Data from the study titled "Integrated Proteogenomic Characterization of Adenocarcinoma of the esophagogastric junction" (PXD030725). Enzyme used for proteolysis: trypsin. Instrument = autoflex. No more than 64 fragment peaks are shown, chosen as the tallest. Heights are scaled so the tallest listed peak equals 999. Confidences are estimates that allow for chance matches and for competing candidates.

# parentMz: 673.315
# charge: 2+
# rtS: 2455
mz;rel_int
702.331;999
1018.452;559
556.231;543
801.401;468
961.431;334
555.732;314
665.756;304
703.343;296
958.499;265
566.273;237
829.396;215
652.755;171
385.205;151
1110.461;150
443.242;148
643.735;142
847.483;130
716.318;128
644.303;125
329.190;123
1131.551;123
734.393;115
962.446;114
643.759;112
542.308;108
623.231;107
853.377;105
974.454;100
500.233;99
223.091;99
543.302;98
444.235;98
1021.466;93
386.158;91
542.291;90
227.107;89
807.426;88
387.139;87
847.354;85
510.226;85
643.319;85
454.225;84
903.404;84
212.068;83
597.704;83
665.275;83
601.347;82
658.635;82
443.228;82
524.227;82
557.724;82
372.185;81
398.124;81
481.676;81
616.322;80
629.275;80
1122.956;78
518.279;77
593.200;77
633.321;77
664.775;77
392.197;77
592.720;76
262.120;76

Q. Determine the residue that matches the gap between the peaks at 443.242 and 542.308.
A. The step is 99.066; valine (V) has residue mass 99.068 and matches it.

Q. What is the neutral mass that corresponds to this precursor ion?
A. In daltons, 1344.615, from (m/z − 1.00728) × 2.

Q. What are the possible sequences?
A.
1. DVLGC(cam)VC(cam)VNPGR (99%)

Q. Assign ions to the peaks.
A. 329.190 (y3+), 443.242 (y4+), 542.308 (y5+), 702.331 (y6+), 801.401 (y7+), 961.431 (y8+), 1018.452 (y9+), 1131.551 (y10+), 566.273 (y10++), 385.205 (b4+), 644.303 (b6+), 903.404 (b8+)

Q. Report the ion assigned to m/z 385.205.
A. m/z 385.205 represents b4+, namely the first 4 residues (DVLG), charge 1+.

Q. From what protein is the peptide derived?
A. DNA polymerase alpha subunit B (POLA2, Q14181), residues 550 to 561.